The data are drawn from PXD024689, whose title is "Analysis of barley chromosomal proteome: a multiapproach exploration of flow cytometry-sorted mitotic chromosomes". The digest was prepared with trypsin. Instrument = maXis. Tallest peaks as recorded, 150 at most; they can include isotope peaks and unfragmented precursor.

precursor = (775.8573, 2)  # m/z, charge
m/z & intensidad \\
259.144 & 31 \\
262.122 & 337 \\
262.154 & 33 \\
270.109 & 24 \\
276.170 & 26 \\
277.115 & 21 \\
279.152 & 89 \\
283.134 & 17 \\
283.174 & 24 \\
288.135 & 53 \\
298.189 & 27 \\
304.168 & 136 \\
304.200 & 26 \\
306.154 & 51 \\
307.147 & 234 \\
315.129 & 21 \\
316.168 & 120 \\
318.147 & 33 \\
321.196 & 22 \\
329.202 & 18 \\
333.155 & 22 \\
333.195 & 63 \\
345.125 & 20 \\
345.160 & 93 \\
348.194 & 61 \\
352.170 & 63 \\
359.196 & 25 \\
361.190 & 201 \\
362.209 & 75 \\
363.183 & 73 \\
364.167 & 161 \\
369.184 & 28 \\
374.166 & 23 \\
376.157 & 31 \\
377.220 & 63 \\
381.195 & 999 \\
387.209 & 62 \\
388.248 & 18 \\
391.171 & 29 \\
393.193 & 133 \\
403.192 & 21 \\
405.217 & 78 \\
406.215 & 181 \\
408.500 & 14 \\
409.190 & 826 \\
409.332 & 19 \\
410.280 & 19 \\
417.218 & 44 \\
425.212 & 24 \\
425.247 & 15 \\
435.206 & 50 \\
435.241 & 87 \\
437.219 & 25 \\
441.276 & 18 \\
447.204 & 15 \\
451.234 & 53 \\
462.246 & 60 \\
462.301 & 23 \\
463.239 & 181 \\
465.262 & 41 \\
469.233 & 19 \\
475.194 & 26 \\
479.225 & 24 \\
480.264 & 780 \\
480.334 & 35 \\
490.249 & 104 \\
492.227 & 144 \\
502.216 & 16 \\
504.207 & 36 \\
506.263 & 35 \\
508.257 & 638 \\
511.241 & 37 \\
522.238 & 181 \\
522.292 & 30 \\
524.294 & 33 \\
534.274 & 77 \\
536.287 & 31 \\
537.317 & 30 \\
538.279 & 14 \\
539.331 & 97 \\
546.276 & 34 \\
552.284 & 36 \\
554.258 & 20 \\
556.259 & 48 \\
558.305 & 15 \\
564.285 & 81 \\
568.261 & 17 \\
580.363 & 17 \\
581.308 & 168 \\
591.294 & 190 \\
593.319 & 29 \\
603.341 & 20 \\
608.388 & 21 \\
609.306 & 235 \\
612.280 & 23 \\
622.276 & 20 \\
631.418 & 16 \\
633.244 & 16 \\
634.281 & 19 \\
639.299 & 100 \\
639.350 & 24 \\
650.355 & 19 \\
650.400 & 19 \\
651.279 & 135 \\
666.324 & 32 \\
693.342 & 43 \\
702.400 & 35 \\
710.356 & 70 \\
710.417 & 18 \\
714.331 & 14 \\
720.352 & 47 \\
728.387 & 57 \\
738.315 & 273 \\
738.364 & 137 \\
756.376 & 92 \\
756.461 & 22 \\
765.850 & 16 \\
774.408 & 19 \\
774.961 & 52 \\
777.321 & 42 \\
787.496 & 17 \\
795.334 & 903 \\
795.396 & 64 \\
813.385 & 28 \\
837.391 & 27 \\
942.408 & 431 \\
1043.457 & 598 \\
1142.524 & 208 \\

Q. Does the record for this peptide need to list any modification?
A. None to report.

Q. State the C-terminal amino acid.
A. R, that is, arginine.

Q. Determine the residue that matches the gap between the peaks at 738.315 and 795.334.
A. The gap is 57.019, which matches glycine (G), residue mass 57.021.

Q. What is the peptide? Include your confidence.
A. GFGFVTFGSEESMR [0.99]

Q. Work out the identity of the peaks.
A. 262.122 [b_3] | 304.168 [int(GFV)] | 348.194 [int(FVT)] | 352.170 [int(FGF)] | 381.195 [a_4] | 393.193 [y_3] | 405.217 [int(GFVT)] | 409.190 [b_4] | 451.234 [int(FGFV)] | 480.264 [a_5] | 490.249 [b_5-H2O] | 508.257 [b_5] | 522.238 [y_4] | 581.308 [a_6] | 591.294 [b_6-H2O] | 609.306 [b_6] | 651.279 [y_5] | 738.315 [y_6] | 738.364 [b_7-H2O] | 756.376 [b_7] | 795.334 [y_7] | 795.396 [b_8-H2O] | 813.385 [b_8] | 942.408 [y_8] | 1043.457 [y_9] | 1142.524 [y_10]

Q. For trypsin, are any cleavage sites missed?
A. The peptide contains none.

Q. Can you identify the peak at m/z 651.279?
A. For m/z 651.279, the assignment is y_5: the last 5 residues (EESMR), charge 1+.

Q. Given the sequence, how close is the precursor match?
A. Calculation gives m/z 775.8508, hence an error of +8.3 ppm.

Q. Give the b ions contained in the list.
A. b3, b4, b5, b6, b7 and b8.